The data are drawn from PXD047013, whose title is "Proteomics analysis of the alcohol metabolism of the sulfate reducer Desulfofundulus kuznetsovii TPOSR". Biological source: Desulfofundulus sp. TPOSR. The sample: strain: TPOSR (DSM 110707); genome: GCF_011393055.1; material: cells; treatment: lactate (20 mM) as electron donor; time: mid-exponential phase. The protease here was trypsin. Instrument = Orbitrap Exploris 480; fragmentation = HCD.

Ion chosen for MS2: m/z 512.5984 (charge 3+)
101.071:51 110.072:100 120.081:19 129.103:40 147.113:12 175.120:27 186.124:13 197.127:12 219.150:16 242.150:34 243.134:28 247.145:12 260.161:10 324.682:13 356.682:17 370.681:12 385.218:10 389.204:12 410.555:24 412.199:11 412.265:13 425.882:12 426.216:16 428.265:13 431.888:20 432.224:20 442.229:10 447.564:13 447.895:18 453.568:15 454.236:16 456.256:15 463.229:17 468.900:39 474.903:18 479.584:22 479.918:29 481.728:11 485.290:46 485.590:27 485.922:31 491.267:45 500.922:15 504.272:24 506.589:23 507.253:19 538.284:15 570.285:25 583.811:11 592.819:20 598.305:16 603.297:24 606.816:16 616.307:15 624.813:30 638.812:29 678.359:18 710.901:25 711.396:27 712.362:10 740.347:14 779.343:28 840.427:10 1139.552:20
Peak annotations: 260.161 y2 +QL, 454.236 y4 +GH, 456.256 b4, 603.297 b5 +M[Oxidation], 740.347 b6 +H, 370.681 b6^2+, 1139.552 b10, 570.285 b10^2+, 638.812 b11^2+ +H, 242.150 y2-H2O, 243.134 y2-NH3, 678.359 y6-NH3, 412.199 b7-H2O^2+, 491.267 prec-CH4SO^3+, 506.589 prec-H2O^3+, 101.071 imm. Q, 110.072 imm. H
Best match: GREIM[Oxidation]HTQLGHQL, probable
Modified residues: oxidation on M5
Formula: C64H106N22O20S
Calculated mass: 1534.7674 Da
Error: +3.9 ppm
Matched intensity: 35%
Bond coverage: 6 of 12
Source protein: Translation initiation factor IF-3 (infC, A0A1M6F777)
Residues: 138-150
Specificity: one end was not made by the enzyme
Order not shown by the fragments: G1-I4, T7-L9, Q12-L13